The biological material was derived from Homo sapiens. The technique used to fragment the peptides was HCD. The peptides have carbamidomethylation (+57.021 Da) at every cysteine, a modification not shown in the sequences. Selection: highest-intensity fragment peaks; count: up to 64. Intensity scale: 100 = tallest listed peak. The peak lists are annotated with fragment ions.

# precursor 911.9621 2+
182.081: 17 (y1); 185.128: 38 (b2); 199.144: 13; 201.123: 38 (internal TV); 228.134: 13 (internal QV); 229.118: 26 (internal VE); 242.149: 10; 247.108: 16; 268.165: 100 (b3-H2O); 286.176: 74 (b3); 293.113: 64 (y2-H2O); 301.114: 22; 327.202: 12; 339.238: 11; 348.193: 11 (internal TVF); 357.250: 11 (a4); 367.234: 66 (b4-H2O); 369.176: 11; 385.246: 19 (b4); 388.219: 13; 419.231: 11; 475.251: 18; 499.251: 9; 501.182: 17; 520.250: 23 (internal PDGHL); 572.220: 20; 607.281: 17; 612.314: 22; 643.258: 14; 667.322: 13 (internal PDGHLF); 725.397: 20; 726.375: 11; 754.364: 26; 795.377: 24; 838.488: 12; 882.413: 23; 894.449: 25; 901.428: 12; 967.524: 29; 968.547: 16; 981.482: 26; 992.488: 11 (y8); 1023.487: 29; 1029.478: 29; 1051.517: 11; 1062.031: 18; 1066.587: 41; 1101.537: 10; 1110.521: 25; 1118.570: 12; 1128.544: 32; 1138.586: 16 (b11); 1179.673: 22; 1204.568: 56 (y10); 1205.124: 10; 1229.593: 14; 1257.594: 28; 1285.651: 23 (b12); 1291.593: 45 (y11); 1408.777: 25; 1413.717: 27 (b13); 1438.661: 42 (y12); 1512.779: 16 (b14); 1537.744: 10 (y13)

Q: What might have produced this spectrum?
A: AITVFSPDGHLFQVEY
Probability: 0.99

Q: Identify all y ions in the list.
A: y1, y8, y10, y11, y12 and y13.